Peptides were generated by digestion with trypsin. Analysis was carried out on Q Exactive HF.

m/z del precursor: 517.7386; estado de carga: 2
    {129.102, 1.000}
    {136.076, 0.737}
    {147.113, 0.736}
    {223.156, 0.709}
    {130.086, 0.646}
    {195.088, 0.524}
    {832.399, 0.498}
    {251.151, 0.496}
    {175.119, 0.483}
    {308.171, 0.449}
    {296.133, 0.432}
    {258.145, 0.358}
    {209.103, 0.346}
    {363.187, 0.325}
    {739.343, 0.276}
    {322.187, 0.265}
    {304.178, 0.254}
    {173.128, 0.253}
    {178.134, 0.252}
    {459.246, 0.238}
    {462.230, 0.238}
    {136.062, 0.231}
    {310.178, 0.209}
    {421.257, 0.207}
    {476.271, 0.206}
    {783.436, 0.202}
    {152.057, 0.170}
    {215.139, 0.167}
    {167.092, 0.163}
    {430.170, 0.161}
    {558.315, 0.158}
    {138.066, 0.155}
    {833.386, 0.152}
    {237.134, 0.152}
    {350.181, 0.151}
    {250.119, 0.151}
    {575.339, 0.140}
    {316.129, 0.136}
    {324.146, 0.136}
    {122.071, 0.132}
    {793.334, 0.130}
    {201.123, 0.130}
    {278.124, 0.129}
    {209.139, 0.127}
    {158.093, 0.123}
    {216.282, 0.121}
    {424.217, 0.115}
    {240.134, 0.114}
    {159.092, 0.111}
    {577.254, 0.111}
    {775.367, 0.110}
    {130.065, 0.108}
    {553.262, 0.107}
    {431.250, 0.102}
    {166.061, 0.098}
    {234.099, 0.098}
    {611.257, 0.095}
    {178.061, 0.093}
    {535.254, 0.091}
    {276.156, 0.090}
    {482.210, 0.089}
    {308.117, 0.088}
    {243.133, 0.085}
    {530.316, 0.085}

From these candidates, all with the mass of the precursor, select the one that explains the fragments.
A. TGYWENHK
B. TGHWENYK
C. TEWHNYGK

It is B, TGHWENYK. b and y ions matched to peaks: 1 for A, 8 for B and 1 for C.

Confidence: high, 99%
Annotation:
129.102 y1-H2O
130.086 y1-NH3
136.076 Y immonium
147.113 y1
159.092 W immonium
278.124 b3-H2O
296.133 b3
310.178 y2
424.217 y3
430.170 internal WEN
482.210 b4
535.254 y4-H2O
553.262 y4
611.257 b5
739.343 y5
Likely interfering peptide: HLAHVLSEK (2+, m/z 517.29): b2 251.151, y2 276.156, b3 322.187, y3 363.187, b4 459.246, y4 476.271, b5 558.315, y5 575.339, y7 783.436